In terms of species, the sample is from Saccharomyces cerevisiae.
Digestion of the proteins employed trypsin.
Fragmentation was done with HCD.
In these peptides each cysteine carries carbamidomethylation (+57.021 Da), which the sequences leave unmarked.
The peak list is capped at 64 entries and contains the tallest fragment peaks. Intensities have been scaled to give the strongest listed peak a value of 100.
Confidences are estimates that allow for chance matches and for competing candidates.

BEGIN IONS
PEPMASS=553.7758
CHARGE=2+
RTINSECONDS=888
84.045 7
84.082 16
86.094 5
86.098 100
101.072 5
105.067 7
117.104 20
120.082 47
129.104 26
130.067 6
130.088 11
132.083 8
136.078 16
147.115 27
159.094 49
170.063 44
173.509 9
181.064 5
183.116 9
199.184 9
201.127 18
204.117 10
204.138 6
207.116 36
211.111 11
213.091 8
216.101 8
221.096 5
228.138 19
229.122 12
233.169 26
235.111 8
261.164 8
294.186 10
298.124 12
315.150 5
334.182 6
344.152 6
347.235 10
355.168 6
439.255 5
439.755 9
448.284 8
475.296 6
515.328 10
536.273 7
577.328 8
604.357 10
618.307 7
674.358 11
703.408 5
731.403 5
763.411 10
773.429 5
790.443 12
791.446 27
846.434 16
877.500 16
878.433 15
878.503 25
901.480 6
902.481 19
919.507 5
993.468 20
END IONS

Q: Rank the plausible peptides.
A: LDDWETTVK, 99%

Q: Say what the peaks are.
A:
ion	m/z
immonium E-H2O	84.045
immonium K-NH3	84.082
immonium L/I	86.098
y1-H2O	129.104
y1-NH3	130.088
y1	147.115
immonium W	159.094
a2	201.127
b2-H2O	211.111
b2	229.122
b3	344.152
y3	347.235
y4	448.284
y5	577.328
y6	763.411
y7	878.433
y8	993.468

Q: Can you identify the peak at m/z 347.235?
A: m/z: 347.235 | Ion: y3 | Description: the last 3 residues (TVK), charge 1+

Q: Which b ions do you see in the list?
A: b2 and b3.